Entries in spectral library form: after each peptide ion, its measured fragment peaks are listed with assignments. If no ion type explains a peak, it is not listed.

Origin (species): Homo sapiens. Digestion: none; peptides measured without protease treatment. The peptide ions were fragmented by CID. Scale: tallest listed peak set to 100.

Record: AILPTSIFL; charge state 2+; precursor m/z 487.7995
157.133 = 11 a2
185.128 = 12 b2
261.159 = 2 y2-H2O
279.170 = 64 y2
298.212 = 47 b3
348.190 = 2 internal-SIF
392.254 = 18 y3
395.265 = 2 b4
496.312 = 8 b5
580.332 = 3 y5
583.344 = 21 b6
659.375 = 5 y6-H2O
677.386 = 100 y6
696.429 = 66 b7
772.453 = 1 y7-H2O
790.469 = 12 y7
825.486 = 3 b8-H2O
843.496 = 72 b8
Match probability: 0.99

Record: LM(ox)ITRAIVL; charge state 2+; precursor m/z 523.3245
231.170 = 7 y2
233.131 = 10 a2
261.126 = 8 b2
374.210 = 13 b3
408.241 = 7 b7 2+
448.765 = 8 b8-H2O 2+
449.261 = 12 b8-NH3 2+
457.776 = 100 b8 2+
654.417 = 4 y6-H2O
672.431 = 16 y6
702.391 = 12 b6
785.513 = 18 y7
815.475 = 36 b7
914.544 = 47 b8
Match probability: 0.98

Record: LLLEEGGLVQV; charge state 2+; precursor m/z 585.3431
228.134 = 25 y2-H2O
229.118 = 8 y2-NH3
246.145 = 27 y2
345.213 = 29 y3
441.306 = 46 a4
469.302 = 39 b4
598.343 = 22 b5
701.383 = 44 y7
825.471 = 44 b8
830.424 = 6 y8
924.540 = 100 b9
1052.600 = 40 b10
Match probability: 0.99

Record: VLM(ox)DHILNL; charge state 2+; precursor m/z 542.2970
185.164 = 7 a2
213.159 = 7 b2
228.134 = 6 y2-H2O
229.118 = 10 y2-NH3
246.144 = 24 y2
359.228 = 3 y3
468.236 = 34 b8-NH3 2+
476.749 = 76 b8 2+
484.249 = 10 y8-NH3 2+
510.298 = 3 prec-CH4SO 2+
612.280 = 6 b5
724.398 = 7 y6
725.363 = 15 b6
838.448 = 100 b7
854.407 = 2 y7-NH3
871.434 = 32 y7
935.467 = 3 b8-NH3
952.489 = 23 b8
967.496 = 10 y8-NH3
Match probability: 0.99

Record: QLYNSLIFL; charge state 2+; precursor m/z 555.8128
261.159 = 3 y2-H2O
279.170 = 76 y2
392.254 = 10 y3
505.339 = 1 y4
519.258 = 3 b4
719.372 = 15 b6
814.445 = 5 b7-H2O
815.433 = 14 b7-NH3
832.456 = 100 b7
962.494 = 5 b8-NH3
979.529 = 21 b8
Match probability: 0.98